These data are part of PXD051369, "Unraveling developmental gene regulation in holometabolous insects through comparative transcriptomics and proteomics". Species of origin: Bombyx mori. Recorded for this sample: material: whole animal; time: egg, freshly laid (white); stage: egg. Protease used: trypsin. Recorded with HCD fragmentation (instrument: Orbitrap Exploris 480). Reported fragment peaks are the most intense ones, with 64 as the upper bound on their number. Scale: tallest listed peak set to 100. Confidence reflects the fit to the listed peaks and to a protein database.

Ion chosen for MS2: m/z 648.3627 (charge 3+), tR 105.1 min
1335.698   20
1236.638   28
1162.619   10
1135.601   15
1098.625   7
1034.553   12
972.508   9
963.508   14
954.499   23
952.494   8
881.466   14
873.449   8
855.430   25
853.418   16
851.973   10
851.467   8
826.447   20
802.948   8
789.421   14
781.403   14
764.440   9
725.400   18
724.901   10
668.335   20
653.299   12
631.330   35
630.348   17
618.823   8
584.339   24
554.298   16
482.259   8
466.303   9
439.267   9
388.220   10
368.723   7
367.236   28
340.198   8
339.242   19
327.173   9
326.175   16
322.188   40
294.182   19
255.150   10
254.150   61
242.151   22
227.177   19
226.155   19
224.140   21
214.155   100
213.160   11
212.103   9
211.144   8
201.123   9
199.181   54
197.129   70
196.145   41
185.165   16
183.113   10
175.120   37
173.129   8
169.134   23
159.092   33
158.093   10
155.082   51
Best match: QLPGVIVTTAHTGFNIFK [0.99]
Chemical formula: C91H143N23O24
Theoretical neutral mass: 1942.0676 Da
Precursor error: -0.7 ppm
Matched intensity: 36%
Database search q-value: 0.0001
Source protein: Glutamate-rich WD repeat-containing protein 1 (101746075, A0A8R2ASG4)
Protein positions: 423-440
Taxon: Bombyx mori
Measured neutral mass: 1942.066 Da
Order not fixed by the main ion series: Q1-L2, G4-V5, G13-I16, F17-K18
Explained peaks:
214.155 a2
224.140 b2-18
242.151 b2
254.150 internal PGV
294.182 y2
326.175 y5-17^2
367.236 internal LPGV
466.303 internal PGVIV
482.259 y8^2
618.823 y11^2
724.901 y13^2
725.400 y6
802.948 y15^2
826.447 y7
851.467 y16^2
851.973 y16^2 iso1
963.508 y8
1034.553 y9
1135.601 y10
1236.638 y11
1335.698 y12